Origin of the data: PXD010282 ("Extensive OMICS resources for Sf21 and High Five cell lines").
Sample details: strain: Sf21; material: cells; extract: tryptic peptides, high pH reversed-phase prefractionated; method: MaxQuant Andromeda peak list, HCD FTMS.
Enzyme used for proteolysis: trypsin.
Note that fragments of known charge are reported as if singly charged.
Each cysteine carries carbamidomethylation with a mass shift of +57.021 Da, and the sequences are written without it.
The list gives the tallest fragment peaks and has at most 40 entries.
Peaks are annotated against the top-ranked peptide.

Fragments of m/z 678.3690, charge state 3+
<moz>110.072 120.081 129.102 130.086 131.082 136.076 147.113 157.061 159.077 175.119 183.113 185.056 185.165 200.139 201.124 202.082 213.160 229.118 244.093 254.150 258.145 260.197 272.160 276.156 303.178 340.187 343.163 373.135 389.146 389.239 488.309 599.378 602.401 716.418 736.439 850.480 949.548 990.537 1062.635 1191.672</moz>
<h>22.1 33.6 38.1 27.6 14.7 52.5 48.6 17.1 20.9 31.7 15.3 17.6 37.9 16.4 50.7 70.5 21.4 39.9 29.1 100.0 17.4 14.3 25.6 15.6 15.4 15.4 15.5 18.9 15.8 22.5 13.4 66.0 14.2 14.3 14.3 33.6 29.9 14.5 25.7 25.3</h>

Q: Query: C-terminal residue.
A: K = lysine.

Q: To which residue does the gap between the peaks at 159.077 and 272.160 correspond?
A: Observed 113.083, residue mass 113.084, matched to leucine or isoleucine (L/I).

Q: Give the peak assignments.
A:
mz,ion
110.072,immonium H
129.102,y1-18
130.086,y1-17
131.082,a2
147.113,y1
159.077,b2
185.165,internal LV-28
201.124,internal VE-28
213.160,internal LV
229.118,internal VE
244.093,internal NE
254.150,b3-18
260.197,y2
272.160,b3
340.187,internal PEL
343.163,internal EVN
373.135,internal NEE
599.378,y5
736.439,y6
850.480,y7
949.548,y8
1062.635,y9
1191.672,y10

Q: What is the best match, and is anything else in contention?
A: {"GTLVEVNEELVNHPELLK": "near certain"}

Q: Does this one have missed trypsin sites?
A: It has none.

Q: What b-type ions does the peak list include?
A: b2 and b3.

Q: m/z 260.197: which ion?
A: The signal at m/z 260.197 corresponds to y2, namely the last 2 residues (LK), charge 1+.

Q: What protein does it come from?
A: Protein Abitram (LOC118278203, A0A9R0DH71, Spodoptera frugiperda), residues 121 to 138.